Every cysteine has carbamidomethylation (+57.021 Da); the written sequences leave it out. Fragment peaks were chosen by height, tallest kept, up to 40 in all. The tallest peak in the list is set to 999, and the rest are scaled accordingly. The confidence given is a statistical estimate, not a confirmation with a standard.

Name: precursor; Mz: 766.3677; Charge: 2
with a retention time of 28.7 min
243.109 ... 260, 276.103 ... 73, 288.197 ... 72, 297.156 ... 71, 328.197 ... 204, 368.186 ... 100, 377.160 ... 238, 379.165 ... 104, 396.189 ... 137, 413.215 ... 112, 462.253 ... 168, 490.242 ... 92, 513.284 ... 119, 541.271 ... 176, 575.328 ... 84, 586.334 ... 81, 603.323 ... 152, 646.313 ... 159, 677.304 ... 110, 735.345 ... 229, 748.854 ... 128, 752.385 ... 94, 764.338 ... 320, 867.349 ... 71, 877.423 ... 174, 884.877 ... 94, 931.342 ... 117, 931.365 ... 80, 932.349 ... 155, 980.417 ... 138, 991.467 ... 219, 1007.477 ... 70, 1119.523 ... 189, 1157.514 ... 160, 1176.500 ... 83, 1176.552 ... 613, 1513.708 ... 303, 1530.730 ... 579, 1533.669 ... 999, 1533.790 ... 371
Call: GANLGGANLSNCDLR
Confidence: 99%
Formula: C60H102N22O23S
Error: -0.0 ppm
Share of listed intensity explained: 30%
Bonds covered: 7 of 14
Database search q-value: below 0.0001
Protein match: Pentapeptide repeat protein (CCNA_00355, A0A0H3C6L8)
Location: 109-123
Taxon: Caulobacter vibrioides
Peak assignments:
  243.109 b3
  396.189 b5-NH3
  413.215 b5
  541.271 b7
  677.304 y5
  764.338 y6
  877.423 y7
  991.467 y8
  1119.523 y10
  1176.552 y11

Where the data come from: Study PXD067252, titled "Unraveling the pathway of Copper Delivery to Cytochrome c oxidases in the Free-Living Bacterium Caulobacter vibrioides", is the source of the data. The sample comes from Caulobacter vibrioides NA1000. Recorded for this sample: strain: NA1000; material: whole cells. Enzymatic digestion was performed using trypsin. MS used: timsTOF Pro.